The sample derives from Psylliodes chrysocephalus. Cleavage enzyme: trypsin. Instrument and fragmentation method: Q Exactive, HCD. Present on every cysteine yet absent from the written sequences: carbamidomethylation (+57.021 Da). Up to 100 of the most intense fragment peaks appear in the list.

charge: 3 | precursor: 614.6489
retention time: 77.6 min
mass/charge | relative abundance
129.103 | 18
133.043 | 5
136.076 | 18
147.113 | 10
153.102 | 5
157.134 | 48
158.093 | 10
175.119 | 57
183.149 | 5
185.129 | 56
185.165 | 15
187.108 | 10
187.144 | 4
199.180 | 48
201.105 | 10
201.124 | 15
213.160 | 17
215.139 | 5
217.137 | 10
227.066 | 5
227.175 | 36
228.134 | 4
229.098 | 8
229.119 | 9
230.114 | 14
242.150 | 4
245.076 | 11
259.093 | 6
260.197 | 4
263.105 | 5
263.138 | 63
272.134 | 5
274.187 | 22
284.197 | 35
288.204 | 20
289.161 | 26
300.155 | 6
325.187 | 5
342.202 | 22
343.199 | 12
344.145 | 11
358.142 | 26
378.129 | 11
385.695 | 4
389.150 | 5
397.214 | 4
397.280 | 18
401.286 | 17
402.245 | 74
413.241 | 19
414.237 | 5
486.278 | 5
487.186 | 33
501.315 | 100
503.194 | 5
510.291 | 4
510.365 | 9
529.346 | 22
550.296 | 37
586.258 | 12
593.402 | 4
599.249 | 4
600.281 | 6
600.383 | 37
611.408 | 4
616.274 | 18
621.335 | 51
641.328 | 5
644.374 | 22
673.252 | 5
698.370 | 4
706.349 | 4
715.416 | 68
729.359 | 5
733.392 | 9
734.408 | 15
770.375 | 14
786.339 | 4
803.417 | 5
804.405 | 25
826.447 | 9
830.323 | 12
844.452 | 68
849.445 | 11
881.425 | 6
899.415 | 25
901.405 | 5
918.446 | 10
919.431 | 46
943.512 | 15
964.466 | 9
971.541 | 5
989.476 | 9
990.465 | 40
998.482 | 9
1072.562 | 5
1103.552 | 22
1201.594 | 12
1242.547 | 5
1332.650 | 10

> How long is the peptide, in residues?
It contains 16 residues.

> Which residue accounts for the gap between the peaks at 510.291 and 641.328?
The observed gap, 131.037, agrees with the residue mass of methionine (M), 131.040.

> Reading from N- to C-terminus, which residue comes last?
R (arginine).

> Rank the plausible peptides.
LLDAPMEEVEDVVLNR
Probability: 99%

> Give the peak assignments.
y1-NH3+ at 158.093; y1+ at 175.119; a2+ at 199.180; b2+ at 227.175; y2-NH3+ at 272.134; y2+ at 289.161; internal LDA at 300.155; b3+ at 342.202; internal VED at 344.145; internal PME at 358.142; y3+ at 402.245; b4+ at 413.241; internal PMEE at 487.186; y4+ at 501.315; b5+ at 510.291; y5+ at 600.383; b6+ at 641.328; y12-H2O++ at 706.349; y6+ at 715.416; b7+ at 770.375; y7-H2O+ at 826.447; y7+ at 844.452; b8+ at 899.415; y8+ at 943.512; b9+ at 998.482; y9+ at 1072.562; y10+ at 1201.594; b11+ at 1242.547; y11+ at 1332.650

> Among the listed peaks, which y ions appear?
y1, y2, y3, y4, y5, y6, y7, y8, y9, y10 and y11.